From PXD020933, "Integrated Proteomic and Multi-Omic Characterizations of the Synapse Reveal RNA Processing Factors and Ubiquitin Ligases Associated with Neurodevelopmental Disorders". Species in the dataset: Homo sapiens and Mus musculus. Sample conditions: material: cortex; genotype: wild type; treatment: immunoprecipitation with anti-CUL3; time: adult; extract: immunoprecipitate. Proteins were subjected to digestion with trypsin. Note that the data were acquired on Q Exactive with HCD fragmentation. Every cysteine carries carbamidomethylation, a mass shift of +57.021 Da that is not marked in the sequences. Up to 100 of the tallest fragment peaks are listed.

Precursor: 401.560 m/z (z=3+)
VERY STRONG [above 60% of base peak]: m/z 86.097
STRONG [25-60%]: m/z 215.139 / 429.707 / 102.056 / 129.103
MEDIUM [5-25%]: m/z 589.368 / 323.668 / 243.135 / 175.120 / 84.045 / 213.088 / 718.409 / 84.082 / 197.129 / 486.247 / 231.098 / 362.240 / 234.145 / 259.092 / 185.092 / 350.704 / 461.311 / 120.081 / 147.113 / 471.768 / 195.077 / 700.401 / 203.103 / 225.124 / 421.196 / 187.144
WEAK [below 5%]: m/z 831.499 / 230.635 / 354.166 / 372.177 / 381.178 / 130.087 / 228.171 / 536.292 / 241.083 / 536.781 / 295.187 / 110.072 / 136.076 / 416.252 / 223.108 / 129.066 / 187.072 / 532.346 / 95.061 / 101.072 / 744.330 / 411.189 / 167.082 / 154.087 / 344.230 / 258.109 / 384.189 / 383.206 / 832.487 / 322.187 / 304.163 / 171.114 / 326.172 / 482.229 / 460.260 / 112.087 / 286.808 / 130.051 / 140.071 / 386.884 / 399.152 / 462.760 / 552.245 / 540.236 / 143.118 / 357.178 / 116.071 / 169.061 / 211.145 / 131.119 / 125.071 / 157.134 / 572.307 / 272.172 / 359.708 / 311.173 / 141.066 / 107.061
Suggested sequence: LQ[Deamidated]ELEGAVKSK
Estimated probability: 0.98
Mods: deamidation on Q2
Molecular formula: C52H91N13O19
Calculated monoisotopic mass: 1201.6554 Da
Backbone bonds with an ion: 9 of 10
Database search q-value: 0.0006
Residues whose order the peaks leave open: L1-Q2
Assignments: 86.097 is imm L/I | 215.139 is a2 | 102.056 is imm E | 129.103 is y1-H2O | 589.368 is y6 | 243.135 is b2 | 84.045 is imm E-H2O | 718.409 is y7 | 84.082 is imm K-NH3 | 231.098 is int. Q[Deamidated]E-CO | 362.240 is y3 | 234.145 is y2 | 259.092 is int. Q[Deamidated]E | 350.704 is y7-H2O++ | 461.311 is y4 | 147.113 is y1 | 471.768 is y9-H2O++ | 700.401 is y7-H2O | 225.124 is b2-H2O | 831.499 is y8 | 354.166 is b3-H2O | 372.177 is b3 | 130.087 is y1-NH3 | 228.171 is int. VK | 536.292 is y10-H2O++ | 241.083 is int. Q[Deamidated]E-H2O | 536.781 is y10-NH3++ | 295.187 is y6++ | 416.252 is y8++ | 129.066 is int. GA | 187.072 is int. EG | 532.346 is y5 | 101.072 is int. GA-CO | 344.230 is y3-H2O | 258.109 is int. EGA | 171.114 is int. AV | 143.118 is int. AV-CO | 357.178 is int. EGAV | 169.061 is int. EG-H2O | 359.708 is y7++